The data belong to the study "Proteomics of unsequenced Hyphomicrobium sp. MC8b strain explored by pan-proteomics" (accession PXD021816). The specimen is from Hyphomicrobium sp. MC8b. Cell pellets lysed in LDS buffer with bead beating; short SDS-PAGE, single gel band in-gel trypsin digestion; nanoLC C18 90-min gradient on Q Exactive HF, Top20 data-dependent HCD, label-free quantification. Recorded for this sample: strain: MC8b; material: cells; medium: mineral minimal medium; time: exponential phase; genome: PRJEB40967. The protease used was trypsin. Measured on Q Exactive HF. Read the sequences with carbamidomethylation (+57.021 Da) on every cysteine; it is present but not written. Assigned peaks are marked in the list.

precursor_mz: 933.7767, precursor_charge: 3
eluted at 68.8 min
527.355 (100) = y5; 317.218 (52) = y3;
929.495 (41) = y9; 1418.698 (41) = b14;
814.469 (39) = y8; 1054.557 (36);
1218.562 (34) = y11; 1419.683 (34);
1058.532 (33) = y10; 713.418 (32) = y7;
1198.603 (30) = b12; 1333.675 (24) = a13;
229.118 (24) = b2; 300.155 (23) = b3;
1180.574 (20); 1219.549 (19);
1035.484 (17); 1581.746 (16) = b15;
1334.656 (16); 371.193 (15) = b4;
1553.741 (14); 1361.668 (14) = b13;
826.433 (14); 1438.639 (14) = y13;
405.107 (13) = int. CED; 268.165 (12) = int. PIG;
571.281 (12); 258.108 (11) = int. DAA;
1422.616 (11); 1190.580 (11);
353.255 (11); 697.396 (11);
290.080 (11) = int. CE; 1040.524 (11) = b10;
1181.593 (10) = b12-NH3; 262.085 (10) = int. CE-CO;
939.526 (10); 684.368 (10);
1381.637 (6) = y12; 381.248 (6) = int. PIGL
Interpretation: IDAAVGRIEDGTYGYCEDTGEPIGLK
Certainty: 99%
Other contenders: none close
Modifications: only the fixed ones | Bond coverage: 14 of 25 | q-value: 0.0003